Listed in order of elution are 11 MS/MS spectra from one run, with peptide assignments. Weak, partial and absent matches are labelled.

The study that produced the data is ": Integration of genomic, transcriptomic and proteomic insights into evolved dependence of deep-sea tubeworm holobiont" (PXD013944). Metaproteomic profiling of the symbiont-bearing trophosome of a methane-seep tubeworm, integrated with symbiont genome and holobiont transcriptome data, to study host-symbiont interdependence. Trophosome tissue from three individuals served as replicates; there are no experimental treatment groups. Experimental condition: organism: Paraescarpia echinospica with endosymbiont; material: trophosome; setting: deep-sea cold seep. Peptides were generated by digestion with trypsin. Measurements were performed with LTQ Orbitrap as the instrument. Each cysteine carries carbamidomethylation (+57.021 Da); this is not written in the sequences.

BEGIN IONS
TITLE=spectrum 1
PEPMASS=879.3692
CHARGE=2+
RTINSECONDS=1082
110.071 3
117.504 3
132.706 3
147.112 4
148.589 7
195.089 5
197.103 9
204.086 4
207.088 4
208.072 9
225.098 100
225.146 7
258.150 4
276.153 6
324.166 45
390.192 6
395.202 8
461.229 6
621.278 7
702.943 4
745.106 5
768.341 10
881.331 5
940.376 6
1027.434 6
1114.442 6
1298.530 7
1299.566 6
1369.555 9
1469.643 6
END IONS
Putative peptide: SHVATM[+15.9949]SSGDFCANEK via the M+1 peak (high)
Molecular formula: C70H109N21O28S2; Calculated monoisotopic mass: 1755.7192 Da; Bond coverage: 10 of 15; Order not fixed by the main ion series: S1-H2, T5-M6, G9-D10, F11-C12
Peak identities: H immonium at 110.071 | y1 at 147.112 | a2 at 197.103 | b2-H2O at 207.088 | b2 at 225.098 | y2-H2O at 258.150 | y2 at 276.153 | b3 at 324.166 | y3 at 390.192 | b4 at 395.202 | y4 at 461.229 | y6 at 768.341 | y8 at 940.376 | y10 at 1114.442 | y12-CH4SO at 1298.530 | y13-CH4SO at 1369.555

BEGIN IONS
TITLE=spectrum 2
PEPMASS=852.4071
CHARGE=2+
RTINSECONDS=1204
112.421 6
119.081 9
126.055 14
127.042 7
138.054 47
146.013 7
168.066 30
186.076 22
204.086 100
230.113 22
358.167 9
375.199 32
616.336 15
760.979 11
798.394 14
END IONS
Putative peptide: TQQADNGDSAVQIGGNK via the M+1 peak (fairly high)
Molecular formula: C67H111N23O29; Calculated monoisotopic mass: 1701.7918 Da; Bond coverage: 4 of 16; Order not fixed by the main ion series: T1-Q2, A4-V11, Q12-I13, G14-K17
Peak identities: b2 at 230.113 | b3 at 358.167 | y4 at 375.199 | y6 at 616.336

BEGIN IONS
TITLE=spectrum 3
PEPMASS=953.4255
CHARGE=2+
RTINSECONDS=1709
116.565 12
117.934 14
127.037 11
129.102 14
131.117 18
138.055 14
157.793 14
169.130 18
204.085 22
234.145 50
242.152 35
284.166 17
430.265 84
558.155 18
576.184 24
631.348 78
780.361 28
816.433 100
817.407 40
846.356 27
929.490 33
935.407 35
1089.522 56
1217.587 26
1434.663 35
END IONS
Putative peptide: IQDN[+0.9840]GCGACIGQGGSPVSK (fairly high)
Molecular formula: C75H124N24O30S2; Calculated monoisotopic mass: 1904.8357 Da; Bond coverage: 9 of 18; Order not fixed by the main ion series: I1-Q2, D3-N4, G5-C6, G7-A8, G11-Q12, G13-S15, P16-V17, S18-K19
Peak identities: y1-H2O at 129.102 | y2 at 234.145 | b2 at 242.152 | y4 at 430.265 | y7 at 631.348 | y9 at 816.433 | y10 at 929.490 | y11 at 1089.522 | y13 at 1217.587 | y15 at 1434.663

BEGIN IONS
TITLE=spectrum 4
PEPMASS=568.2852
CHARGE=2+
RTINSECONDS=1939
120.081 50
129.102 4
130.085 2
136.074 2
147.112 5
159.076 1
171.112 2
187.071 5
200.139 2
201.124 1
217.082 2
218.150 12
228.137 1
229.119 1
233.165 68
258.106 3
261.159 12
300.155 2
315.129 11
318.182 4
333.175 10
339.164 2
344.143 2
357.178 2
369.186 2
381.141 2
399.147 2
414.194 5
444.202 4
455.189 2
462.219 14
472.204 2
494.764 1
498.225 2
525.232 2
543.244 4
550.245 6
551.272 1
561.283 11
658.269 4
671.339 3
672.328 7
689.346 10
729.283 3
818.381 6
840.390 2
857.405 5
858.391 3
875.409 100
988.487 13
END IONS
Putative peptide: FLGEQVEN[+0.9840]AK (high)
Molecular formula: C50H78N12O18; Calculated monoisotopic mass: 1134.5557 Da; Bond coverage: 9 of 9; Order not fixed by the main ion series: none
Peak identities: F immonium at 120.081 | y1-H2O at 129.102 | y1-NH3 at 130.085 | y1 at 147.112 | int GE-CO at 159.076 | int LG at 171.112 | int GE at 187.071 | y2-H2O at 200.139 | y2-NH3 at 201.124 | y2 at 218.150 | int VE at 229.119 | a2 at 233.165 | int EQ at 258.106 | b2 at 261.159 | int LGE at 300.155 | int GEQ at 315.129 | b3 at 318.182 | y3 at 333.175 | int EQV-H2O at 339.164 | int VEN[+0.9840] at 344.143 | int EQV at 357.178 | int GEQV at 414.194 | y4-H2O at 444.202 | y4 at 462.219 | int QVEN[+0.9840] at 472.204 | y5 at 561.283 | y6-H2O at 671.339 | y6-NH3 at 672.328 | y6 at 689.346 | y7 at 818.381 | y8-H2O at 857.405 | y8-NH3 at 858.391 | y8 at 875.409 | y9 at 988.487

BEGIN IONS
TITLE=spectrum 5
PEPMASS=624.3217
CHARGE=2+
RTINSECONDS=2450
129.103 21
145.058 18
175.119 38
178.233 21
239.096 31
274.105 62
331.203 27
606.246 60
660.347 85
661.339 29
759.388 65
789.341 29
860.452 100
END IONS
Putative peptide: SGELTVVDDVGR via the M+1 peak (high)
Molecular formula: C51H87N15O21; Calculated monoisotopic mass: 1245.6201 Da; Bond coverage: 6 of 11; Order not fixed by the main ion series: S1-G2, V6-D9, V10-G11
Peak identities: b2 at 145.058 | y1 at 175.119 | b3 at 274.105 | y3 at 331.203 | y7 at 759.388 | y8 at 860.452

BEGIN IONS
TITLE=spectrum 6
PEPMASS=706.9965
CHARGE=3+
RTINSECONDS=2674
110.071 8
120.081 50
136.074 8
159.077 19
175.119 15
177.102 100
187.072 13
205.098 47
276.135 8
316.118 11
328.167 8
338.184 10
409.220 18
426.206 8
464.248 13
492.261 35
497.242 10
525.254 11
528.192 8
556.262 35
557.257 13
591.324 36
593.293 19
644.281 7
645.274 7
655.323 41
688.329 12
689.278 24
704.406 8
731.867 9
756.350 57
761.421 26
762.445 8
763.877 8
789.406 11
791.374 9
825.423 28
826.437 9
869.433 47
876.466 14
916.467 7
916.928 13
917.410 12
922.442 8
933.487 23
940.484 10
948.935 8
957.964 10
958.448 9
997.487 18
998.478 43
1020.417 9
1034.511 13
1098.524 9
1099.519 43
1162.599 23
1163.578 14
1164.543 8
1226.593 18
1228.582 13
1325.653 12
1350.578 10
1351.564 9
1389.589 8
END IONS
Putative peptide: GFATTNHYGATGDGLVM[+15.9949]AYR via the M+1 peak (high)
Molecular formula: C92H136N26O30S; Calculated monoisotopic mass: 2116.9636 Da; Bond coverage: 12 of 19; Order not fixed by the main ion series: G1-F2, T4-Y8, G9-A10, G12-D13
Peak identities: H immonium at 110.071 | F immonium at 120.081 | Y immonium at 136.074 | y1 at 175.119 | a2 at 177.102 | b2 at 205.098 | b3 at 276.135 | y5++ at 328.167 | y2 at 338.184 | y3 at 409.220 | y4-CH4SO at 492.261 | y4 at 556.262 | y5-CH4SO at 591.324 | y5 at 655.323 | y6-CH4SO at 704.406 | y7 at 825.423 | y8-CH4SO at 876.466 | y8-H2O at 922.442 | y9-CH4SO at 933.487 | y18-NH3++ at 948.935 | y9 at 997.487 | y10 at 1098.524 | y10 isotope at 1099.519 | y12 at 1226.593 | y13-CH4SO at 1325.653 | b14 at 1350.578

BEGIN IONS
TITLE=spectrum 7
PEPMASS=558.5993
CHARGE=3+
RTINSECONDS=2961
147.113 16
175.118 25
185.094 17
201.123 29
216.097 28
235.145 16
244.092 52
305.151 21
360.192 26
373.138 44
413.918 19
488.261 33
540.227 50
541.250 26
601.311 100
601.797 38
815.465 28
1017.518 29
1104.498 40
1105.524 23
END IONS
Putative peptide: NEEVPSSDDVLGHFK via the M+1 peak (fairly high)
Molecular formula: C72H109N19O27; Calculated monoisotopic mass: 1671.7740 Da; Bond coverage: 5 of 14; Order not fixed by the main ion series: N1-E2, V4-S6, S7-L11, G12-F14
Peak identities: y1 at 147.113 | a2 at 216.097 | b2 at 244.092 | b3 at 373.138 | y4 at 488.261 | y9 at 1017.518

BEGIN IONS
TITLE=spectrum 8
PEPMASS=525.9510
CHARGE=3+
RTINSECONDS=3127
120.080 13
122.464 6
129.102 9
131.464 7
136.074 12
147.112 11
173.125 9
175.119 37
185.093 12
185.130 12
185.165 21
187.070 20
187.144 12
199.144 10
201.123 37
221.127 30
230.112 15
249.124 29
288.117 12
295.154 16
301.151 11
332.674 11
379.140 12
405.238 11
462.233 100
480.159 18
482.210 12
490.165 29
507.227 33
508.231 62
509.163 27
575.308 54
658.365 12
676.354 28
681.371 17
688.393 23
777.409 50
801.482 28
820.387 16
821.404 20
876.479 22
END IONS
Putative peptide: GETQALVVTTLGTER via the M+1 peak (high)
Molecular formula: C66H115N19O25; Calculated monoisotopic mass: 1573.8312 Da; Bond coverage: 8 of 14; Order not fixed by the main ion series: G1-E2, Q4-V7, G12-E14
Peak identities: y1 at 175.119 | b2 at 187.070 | b3 at 288.117 | int TQA at 301.151 | y4 at 462.233 | y5 at 575.308 | y6 at 676.354 | y7 at 777.409 | y8 at 876.479

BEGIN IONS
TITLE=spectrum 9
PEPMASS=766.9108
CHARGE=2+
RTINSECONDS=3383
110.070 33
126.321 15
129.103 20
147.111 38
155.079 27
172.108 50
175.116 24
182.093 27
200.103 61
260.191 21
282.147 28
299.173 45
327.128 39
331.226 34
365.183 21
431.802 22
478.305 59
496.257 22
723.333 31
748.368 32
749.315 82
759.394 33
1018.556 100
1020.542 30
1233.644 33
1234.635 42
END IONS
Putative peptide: QAVTNPDNTLFAIK via the M+1 peak (fairly high)
Molecular formula: C68H110N18O22; Calculated monoisotopic mass: 1530.8042 Da; Bond coverage: 5 of 13; Order not fixed by the main ion series: Q1-A2, T4-N5, P6-L10, F11-I13
Peak identities: y1-H2O at 129.103 | y1 at 147.111 | a2 at 172.108 | b2-H2O at 182.093 | b2 at 200.103 | b3-NH3 at 282.147 | b3 at 299.173 | int NPD at 327.128 | y4 at 478.305 | b5-H2O at 496.257 | y9 at 1018.556 | y11 at 1233.644

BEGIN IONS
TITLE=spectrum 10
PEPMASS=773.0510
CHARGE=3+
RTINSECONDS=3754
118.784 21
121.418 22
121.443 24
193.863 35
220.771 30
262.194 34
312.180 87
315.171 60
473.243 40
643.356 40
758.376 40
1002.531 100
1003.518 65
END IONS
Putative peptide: unassigned

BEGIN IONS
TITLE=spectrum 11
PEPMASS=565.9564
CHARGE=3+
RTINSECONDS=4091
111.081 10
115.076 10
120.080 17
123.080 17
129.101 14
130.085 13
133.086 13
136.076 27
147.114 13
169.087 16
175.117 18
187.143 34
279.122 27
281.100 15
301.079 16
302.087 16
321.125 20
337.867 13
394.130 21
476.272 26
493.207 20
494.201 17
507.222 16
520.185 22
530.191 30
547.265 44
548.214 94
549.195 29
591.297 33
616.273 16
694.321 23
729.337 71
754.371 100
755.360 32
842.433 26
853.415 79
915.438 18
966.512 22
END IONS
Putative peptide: DKGEDALIVYDDLTK via the M+1 peak (fairly high)
Molecular formula: C74H119N17O28; Calculated monoisotopic mass: 1693.8410 Da; Bond coverage: 6 of 14; Order not fixed by the main ion series: D1-L7, D12-T14
Peak identities: y1-H2O at 129.101 | y1-NH3 at 130.085 | Y immonium at 136.076 | y1 at 147.114 | y4 at 476.272 | y5 at 591.297 | b7 at 729.337 | y6 at 754.371 | b8 at 842.433 | y7 at 853.415 | y8 at 966.512